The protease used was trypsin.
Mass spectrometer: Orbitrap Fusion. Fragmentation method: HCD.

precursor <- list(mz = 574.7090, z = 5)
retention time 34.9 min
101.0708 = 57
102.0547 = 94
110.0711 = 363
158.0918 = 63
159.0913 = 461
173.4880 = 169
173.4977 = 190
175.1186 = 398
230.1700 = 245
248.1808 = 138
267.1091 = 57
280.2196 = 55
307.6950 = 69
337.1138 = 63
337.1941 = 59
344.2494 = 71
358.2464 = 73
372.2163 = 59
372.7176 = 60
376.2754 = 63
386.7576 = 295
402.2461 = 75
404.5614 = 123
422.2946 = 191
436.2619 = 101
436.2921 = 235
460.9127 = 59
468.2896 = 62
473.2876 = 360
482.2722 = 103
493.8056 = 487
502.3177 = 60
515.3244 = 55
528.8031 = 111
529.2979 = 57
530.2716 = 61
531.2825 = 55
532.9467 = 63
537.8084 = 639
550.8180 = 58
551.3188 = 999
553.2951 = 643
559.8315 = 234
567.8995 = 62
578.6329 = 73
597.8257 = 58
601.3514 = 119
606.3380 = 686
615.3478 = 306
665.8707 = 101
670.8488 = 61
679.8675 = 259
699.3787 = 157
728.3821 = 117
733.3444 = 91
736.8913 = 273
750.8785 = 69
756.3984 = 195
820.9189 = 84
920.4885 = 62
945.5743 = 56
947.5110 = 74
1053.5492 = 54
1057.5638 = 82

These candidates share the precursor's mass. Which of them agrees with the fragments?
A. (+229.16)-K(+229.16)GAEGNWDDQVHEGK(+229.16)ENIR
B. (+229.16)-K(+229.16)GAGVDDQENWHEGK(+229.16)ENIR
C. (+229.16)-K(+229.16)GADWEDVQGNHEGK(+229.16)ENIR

Answer: B, (+229.16)-K(+229.16)GAGVDDQENWHEGK(+229.16)ENIR. Matched b and y ion counts: 10 for A, 18 for B and 9 for C.

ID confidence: secure, 99%
Marked peaks: 551.3188 is b7^2, 606.3380 is y8^2, 537.8084 is y7^2, 493.8056 is b6^2, 159.0913 is imm W, 175.1186 is y1, 110.0711 is imm H, 473.2876 is y6^2, 615.3478 is b8^2, 386.7576 is b4^2, 736.8913 is b10^2, 679.8675 is b9^2, 230.1700 is intact tag, 436.2921 is b5^2, 756.3984 is y10^2, 699.3787 is y9^2, 404.5614 is y8^3, 601.3514 is int(K(+229.16)EN), 728.3821 is b10-NH3^2, 528.8031 is y7-H2O^2, 436.2619 is y5-NH3^2, 102.0547 is imm E, 820.9189 is y11^2, 402.2461 is y3, 358.2464 is b3^2, 158.0918 is y1-NH3, 597.8257 is y8-NH3^2, 101.0708 is imm Q, 267.1091 is int(HE), 529.2979 is y7-NH3^2, 945.5743 is y6